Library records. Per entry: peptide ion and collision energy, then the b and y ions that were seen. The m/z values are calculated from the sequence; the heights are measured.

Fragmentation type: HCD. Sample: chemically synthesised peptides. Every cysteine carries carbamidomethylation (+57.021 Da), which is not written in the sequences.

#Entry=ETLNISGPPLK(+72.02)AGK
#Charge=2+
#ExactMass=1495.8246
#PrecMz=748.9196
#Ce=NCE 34
m/z|int|annotation
147.113|48|y(1)
204.134|114|y(2)
231.098|120|b(2)
275.171|132|y(3)
344.182|57|b(3)
391.742|22|y(7)^2+
420.253|6|y(8)^2+
458.225|136|b(4)
475.287|175|y(4)
571.309|56|b(5)
588.372|9|y(5)
658.341|7|b(6)
685.424|105|y(6)
715.362|8|b(7)
782.477|576|y(7)
839.499|431|y(8)
926.531|999|y(9)
1039.615|175|y(10)
1153.658|142|y(11)
1266.742|18|y(12)
//

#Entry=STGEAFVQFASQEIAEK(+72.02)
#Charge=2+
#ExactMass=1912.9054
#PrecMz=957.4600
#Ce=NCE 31
m/z|int|annotation
189.087|287|b(2)
246.108|162|b(3)
348.177|505|y(2)
419.214|819|y(3)
446.188|467|b(5)
474.238|92|y(8)^2+
532.298|492|y(4)
593.257|375|b(6)
661.335|277|y(11)^2+
661.340|277|y(5)
692.325|97|b(7)
770.388|13|y(13)^2+
789.399|138|y(6)
820.384|91|b(8)
876.431|389|y(7)
947.468|999|y(8)
967.452|22|b(9)
1038.489|67|b(10)
1094.536|819|y(9)
1222.595|794|y(10)
1321.663|723|y(11)
1382.622|13|b(13)
1468.732|306|y(12)
1495.706|9|b(14)
1539.769|176|y(13)
1668.812|15|y(14)
//

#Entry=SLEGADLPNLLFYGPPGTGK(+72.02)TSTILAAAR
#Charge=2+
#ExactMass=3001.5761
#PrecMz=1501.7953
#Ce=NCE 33
m/z|int|annotation
175.119|107|y(1)
201.123|60|b(2)
246.156|46|y(2)
317.193|97|y(3)
330.166|54|b(3)
387.187|24|b(4)
388.230|110|y(4)
458.225|29|b(5)
501.314|130|y(5)
573.251|142|b(6)
614.398|76|y(6)
686.336|70|b(7)
708.396|26|y(14)^2+
715.446|45|y(7)
756.923|183|y(15)^2+
785.433|27|y(16)^2+
802.478|66|y(8)
897.431|34|b(9)
903.526|103|y(9)
1010.515|129|b(10)
1103.642|28|y(10)
1123.599|41|b(11)
1159.131|27|y(22)^2+
1160.663|125|y(11)
1261.711|44|y(12)
1318.733|55|y(13)
1415.785|198|y(14)
1512.838|758|y(15)
1569.859|999|y(16)
1732.923|455|y(17)
1879.991|272|y(18)
1993.075|89|y(19)
//

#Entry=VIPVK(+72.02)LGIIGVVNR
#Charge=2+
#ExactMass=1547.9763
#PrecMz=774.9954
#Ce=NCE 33
m/z|int|annotation
175.119|633|y(1)
213.160|999|b(2)
310.213|55|b(3)
388.230|84|y(3)
409.281|64|b(4)
544.320|296|y(5)
657.404|247|y(6)
770.488|122|y(7)
827.510|493|y(8)
940.594|241|y(9)
1140.710|120|y(10)
//

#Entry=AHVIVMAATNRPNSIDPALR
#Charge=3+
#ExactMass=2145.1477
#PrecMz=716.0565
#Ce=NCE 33
m/z|int|annotation
175.119|113|y(1)
209.103|635|b(2)
308.172|478|b(3)
359.240|16|y(3)
386.222|8|y(7)^2+
421.256|103|b(4)
456.293|999|y(4)
520.324|63|b(5)
651.365|9|b(6)
677.365|13|y(12)^2+
712.884|36|y(13)^2+
748.402|93|y(14)^2+
813.923|206|y(15)^2+
863.457|295|y(16)^2+
919.999|503|y(17)^2+
969.533|411|y(18)^2+
982.532|58|y(9)
//

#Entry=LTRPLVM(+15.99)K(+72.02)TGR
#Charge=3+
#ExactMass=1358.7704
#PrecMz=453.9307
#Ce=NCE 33
m/z|int|annotation
175.119|270|y(1)
215.139|47|b(2)
232.140|328|y(2)
291.192|79|b(5)^2+
333.188|631|y(3)
340.673|59|y(5)^2+
371.240|210|b(3)
390.208|97|y(6)^2+
468.293|99|b(4)
495.276|41|y(8)^2+
533.304|819|y(4)
573.327|150|y(9)^2+
581.377|999|b(5)
623.850|600|y(10)^2+
680.340|519|y(5)
680.445|587|b(6)
779.408|71|y(6)
827.481|68|b(7)
989.545|94|y(8)
//